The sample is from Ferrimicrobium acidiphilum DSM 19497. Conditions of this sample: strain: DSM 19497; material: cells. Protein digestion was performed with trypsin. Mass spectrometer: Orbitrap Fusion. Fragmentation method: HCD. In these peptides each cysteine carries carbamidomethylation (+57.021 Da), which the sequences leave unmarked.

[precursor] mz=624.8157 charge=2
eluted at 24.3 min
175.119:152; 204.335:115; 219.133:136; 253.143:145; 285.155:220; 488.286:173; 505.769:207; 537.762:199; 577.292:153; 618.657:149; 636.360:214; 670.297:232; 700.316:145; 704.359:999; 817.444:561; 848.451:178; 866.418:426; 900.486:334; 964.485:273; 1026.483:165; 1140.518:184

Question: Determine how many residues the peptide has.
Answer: Number of residues: 11.

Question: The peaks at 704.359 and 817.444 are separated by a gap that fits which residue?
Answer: With a residue mass of 113.084, leucine or isoleucine (L/I) matches the gap of 113.085.

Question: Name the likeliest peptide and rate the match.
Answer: VGQM(ox)ISEAIER
Reliability: secure

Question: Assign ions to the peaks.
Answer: 175.119: y1, 285.155: b3, 488.286: y4, 537.762: y9-H2O++, 704.359: y6, 817.444: y7, 900.486: y8-CH4SO, 964.485: y8

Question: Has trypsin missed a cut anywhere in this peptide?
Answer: No.

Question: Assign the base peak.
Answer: The ion observed at m/z 704.359 is y6. It represents the last 6 residues (SEAIER), charge 1+.

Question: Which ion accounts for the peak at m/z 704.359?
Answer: The ion y6 accounts for m/z 704.359: the last 6 residues (SEAIER), charge 1+.

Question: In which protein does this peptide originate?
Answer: Chaperonin GroEL (groL2, A0A0D8FWT3), residues 156 to 166.